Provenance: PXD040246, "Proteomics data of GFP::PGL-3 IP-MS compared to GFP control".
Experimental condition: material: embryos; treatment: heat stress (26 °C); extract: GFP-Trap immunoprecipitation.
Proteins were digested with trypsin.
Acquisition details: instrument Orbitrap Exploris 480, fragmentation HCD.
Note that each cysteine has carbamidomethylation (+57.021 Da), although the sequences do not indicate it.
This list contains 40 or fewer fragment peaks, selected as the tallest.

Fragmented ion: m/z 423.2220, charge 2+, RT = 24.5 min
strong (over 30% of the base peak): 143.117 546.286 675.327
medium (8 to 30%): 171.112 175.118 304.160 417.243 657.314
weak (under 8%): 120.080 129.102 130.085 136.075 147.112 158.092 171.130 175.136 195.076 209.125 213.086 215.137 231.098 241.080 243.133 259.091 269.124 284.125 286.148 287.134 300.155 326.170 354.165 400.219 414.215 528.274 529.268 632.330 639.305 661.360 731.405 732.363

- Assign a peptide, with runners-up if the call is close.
  AVEELER, 98%

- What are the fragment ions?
  175.12 is y1, 304.16 is y2, 417.24 is y3, 546.29 is y4, 675.33 is y5, 171.11 is b2, 300.16 is b3, 158.09 is y1-NH3, 286.15 is y2-H2O, 287.13 is y2-NH3, 400.22 is y3-NH3, 528.27 is y4-H2O, 657.31 is y5-H2O, 143.12 is a2, 414.22 is precursor-H2O^2, 215.14 is internal EL-CO, 231.10 is internal EE-CO, 241.08 is internal EE-H2O, 243.13 is internal EL, 259.09 is internal EE

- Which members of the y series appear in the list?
  y1, y2, y3, y4 and y5.

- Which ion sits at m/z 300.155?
  m/z 300.155 is due to b3, that is, the first 3 residues (AVE), charge 1+.

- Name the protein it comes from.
  Non-centrosomal microtubule array protein 1 (noca-1, G5EEK3), residues 713 to 719.